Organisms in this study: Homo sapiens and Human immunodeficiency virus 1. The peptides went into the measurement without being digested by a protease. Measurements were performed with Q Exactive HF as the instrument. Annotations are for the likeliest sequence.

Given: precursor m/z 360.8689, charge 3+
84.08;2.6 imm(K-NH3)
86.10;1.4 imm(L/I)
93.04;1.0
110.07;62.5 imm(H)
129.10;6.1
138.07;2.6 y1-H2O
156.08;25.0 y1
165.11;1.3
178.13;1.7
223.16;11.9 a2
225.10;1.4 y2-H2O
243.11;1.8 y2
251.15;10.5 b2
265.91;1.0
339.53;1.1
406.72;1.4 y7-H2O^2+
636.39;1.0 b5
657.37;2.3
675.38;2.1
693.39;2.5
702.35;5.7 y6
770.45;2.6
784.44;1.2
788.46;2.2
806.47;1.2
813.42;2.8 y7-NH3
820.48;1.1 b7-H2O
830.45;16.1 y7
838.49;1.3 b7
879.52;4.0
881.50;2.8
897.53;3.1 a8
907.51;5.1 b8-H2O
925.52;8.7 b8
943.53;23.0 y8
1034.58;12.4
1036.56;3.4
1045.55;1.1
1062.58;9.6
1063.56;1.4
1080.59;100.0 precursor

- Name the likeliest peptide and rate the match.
  HLKTRTTSH, probability 0.99

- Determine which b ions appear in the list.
  b2, b5, b7 and b8.

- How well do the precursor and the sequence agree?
  Using the theoretical m/z of 360.8685, one obtains an error of +1.2 ppm.